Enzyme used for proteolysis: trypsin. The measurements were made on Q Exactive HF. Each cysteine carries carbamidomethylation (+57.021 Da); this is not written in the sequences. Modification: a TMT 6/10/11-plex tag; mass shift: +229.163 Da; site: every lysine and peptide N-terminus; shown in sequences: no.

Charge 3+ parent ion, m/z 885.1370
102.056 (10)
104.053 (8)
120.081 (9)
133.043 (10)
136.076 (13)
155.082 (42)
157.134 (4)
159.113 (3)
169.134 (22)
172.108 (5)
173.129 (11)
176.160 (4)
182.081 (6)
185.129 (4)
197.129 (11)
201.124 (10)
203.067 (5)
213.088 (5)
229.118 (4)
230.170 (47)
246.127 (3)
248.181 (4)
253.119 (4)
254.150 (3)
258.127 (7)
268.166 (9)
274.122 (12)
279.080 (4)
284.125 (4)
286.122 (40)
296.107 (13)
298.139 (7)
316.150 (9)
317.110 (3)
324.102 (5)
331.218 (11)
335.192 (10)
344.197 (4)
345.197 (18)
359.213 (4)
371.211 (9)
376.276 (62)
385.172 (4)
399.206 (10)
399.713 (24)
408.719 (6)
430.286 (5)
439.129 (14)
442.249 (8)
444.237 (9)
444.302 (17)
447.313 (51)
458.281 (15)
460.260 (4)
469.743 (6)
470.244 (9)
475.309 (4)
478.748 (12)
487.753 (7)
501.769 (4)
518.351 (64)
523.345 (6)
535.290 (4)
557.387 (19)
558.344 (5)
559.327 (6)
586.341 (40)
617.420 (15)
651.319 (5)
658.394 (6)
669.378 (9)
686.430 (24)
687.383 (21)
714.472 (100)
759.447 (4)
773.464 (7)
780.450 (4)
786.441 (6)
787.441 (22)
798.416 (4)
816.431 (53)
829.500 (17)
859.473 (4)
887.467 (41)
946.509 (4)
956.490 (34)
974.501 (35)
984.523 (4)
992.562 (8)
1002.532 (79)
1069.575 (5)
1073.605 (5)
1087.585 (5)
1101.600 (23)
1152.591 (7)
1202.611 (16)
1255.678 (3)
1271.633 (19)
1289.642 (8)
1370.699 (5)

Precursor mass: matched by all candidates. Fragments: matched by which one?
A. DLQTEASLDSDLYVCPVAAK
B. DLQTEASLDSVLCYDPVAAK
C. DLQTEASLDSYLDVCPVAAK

Chosen: B (DLQTEASLDSVLCYDPVAAK).

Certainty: very high
Annotation: 102.06 (imm. E) | 133.04 (imm. C(cam)) | 136.08 (imm. Y) | 169.13 (internal PV-CO) | 173.13 (internal SL-CO) | 197.13 (internal PV) | 201.12 (internal SL) | 203.07 (internal DS) | 213.09 (internal DP) | 229.12 (internal LD) | 230.17 (intact tag) | 246.13 (internal LC-CO) | 268.17 (internal PVA) | 274.12 (internal LC) | 296.11 (internal CY-CO) | 298.14 (internal SLD-H2O) | 316.15 (internal SLD) | 324.10 (internal CY) | 345.20 (b1) | 376.28 (y1) | 430.29 (a2) | 439.13 (internal CYD) | 447.31 (y2) | 458.28 (b2) | 518.35 (y3) | 558.34 (a3) | 586.34 (b3) | 617.42 (y4) | 669.38 (b4-H2O) | 687.38 (b4) | 714.47 (y5) | 798.42 (b5-H2O) | 816.43 (b5) | 829.50 (y6) | 859.47 (a6) | 887.47 (b6) | 946.51 (a7) | 956.49 (b7-H2O) | 974.50 (b7) | 992.56 (y7) | 1069.58 (b8-H2O) | 1087.59 (b8) | 1152.59 (y8) | 1202.61 (b9) | 1271.63 (b10-H2O) | 1289.64 (b10) | 1370.70 (b11-H2O)